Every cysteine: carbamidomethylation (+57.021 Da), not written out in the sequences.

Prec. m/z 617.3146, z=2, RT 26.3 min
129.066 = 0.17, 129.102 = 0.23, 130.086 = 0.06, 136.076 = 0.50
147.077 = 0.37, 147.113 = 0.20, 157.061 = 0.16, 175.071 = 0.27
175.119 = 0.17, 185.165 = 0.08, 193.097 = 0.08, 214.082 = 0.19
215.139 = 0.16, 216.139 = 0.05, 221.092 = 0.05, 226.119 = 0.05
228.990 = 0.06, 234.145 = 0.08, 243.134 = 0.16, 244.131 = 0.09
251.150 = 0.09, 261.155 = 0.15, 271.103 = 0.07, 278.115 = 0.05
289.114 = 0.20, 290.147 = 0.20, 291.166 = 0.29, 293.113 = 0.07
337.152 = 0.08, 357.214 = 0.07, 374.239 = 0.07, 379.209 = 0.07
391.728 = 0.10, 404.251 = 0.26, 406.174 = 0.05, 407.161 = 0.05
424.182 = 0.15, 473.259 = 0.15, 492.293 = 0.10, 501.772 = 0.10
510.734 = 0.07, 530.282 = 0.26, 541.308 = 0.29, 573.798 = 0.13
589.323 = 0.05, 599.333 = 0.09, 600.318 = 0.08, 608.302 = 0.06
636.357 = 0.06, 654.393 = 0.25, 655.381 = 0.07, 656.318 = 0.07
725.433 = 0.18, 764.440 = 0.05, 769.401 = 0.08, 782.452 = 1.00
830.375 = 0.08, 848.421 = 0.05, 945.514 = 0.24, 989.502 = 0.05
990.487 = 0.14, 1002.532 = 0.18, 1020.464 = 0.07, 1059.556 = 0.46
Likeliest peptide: SSGGYGALHLGSK, secure
Modifications: none
Elemental formula: C53H84N16O18
Monoisotopic mass: 1232.6149 Da
Intensity explained: 72%
Cleavages seen: 12 of 12
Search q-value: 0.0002
Observed mass: 1232.615 Da
Stretches of unproven order: none
Annotated peaks: y1 at 147.113; y2 at 234.145; y3 at 291.166; y4 at 404.251; y5 at 541.308; y6 at 654.393; y7 at 725.433; y8 at 782.452; y8^2 at 391.728; y9 at 945.514; y9^2 at 473.259; y10 at 1002.532; y10^2 at 501.772; y11 at 1059.556; y11^2 at 530.282; y12^2 at 573.798; b2 at 175.071; b4 at 289.114; b9 at 830.375; y1-18 at 129.102; y1-17 at 130.086; y8-18 at 764.440; b2-18 at 157.061; b3-18 at 214.082; b4-18 at 271.103; a2 at 147.077; GA internal at 129.066; GY-28 internal at 193.097; GY internal at 221.092; LH internal at 251.150; GGY internal at 278.115; GALH internal at 379.209; imm(Y) at 136.076

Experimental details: The sample: organism: Metallosphaera javensis and Candidatus Micrarchaeota ARM-1; material: whole cells; treatment: co-culture with symbiont ARM-1. For digestion, trypsin was used. The fragmentation method was HCD, and the measurements were made on Orbitrap Exploris 480.